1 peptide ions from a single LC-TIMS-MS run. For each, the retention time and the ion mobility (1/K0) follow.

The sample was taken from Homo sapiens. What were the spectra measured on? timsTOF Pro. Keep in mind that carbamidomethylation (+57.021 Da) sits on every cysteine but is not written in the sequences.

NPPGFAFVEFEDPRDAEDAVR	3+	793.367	77.8	1.002